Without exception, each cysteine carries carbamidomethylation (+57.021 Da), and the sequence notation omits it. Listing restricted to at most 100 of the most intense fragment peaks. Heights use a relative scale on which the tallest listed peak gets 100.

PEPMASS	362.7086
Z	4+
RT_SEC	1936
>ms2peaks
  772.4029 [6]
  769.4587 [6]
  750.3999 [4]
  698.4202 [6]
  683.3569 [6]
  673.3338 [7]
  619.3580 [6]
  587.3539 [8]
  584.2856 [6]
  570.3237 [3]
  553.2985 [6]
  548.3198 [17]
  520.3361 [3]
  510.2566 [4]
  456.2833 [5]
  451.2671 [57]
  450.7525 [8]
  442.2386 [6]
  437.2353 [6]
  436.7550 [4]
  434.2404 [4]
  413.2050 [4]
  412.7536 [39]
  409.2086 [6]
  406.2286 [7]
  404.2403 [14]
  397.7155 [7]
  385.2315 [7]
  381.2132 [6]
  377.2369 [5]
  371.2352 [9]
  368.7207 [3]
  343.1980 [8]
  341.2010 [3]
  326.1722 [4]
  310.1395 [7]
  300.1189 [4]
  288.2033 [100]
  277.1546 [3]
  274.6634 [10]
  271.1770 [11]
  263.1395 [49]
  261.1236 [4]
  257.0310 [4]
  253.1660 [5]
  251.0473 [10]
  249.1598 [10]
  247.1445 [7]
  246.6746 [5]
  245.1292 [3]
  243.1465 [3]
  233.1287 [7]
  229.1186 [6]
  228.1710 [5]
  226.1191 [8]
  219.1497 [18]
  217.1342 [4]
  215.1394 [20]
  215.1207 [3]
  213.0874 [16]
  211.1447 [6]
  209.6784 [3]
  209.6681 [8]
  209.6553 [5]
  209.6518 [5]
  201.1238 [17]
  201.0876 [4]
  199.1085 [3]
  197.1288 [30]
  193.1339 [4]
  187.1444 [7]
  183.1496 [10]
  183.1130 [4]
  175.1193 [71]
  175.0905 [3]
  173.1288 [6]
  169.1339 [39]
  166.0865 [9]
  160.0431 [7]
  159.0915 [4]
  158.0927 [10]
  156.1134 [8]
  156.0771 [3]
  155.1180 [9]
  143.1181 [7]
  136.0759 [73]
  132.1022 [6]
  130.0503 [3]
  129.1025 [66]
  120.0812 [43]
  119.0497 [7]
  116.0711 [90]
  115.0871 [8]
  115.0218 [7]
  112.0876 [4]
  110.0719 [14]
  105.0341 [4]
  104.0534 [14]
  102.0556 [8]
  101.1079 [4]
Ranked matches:
  KVDINKMAPYIR: almost certain, 99%
Modified residues: none
Calculated mass: 1446.8017 Da
Mass error: +2.5 ppm
Explained intensity: 36%
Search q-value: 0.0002
Residues whose order the peaks leave open: K1-V2
Annotated peaks: [(175.1193, "y1 +R"), (288.2033, "y2 +I"), (451.2671, "y3 +Y"), (548.3198, "y4 +P"), (274.6634, "y4 2+"), (619.3580, "y5 +A"), (750.3999, "y6 +M"), (228.1710, "b2 +KV"), (343.1980, "b3 +D"), (456.2833, "b4 +I"), (570.3237, "b5 +N"), (698.4202, "b6 +K"), (450.7525, "b8 2+ +MA"), (158.0927, "y1-NH3"), (271.1770, "y2-NH3"), (434.2404, "y3-NH3"), (211.1447, "b2-NH3"), (326.1722, "b3-NH3"), (553.2985, "b5-NH3"), (341.2010, "b6-NH3 2+"), (406.2286, "b7-H2O 2+"), (442.2386, "b8-NH3 2+"), (101.1079, "a1"), (104.0534, "Imm-M"), (112.0876, "Imm-R-NH3"), (136.0759, "Imm-Y")]

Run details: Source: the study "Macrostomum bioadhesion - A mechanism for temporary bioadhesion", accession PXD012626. The sample material stems from Macrostomum lignano. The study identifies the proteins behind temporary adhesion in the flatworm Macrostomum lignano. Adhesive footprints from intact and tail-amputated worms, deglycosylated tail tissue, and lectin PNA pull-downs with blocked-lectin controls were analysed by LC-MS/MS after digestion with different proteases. Conditions of this sample: strain: DV1; material: tail tissue; extract: deglycosylated. The protein sample was treated with Lys-N for digestion. The instrument was Q Exactive, and the fragmentation method was HCD.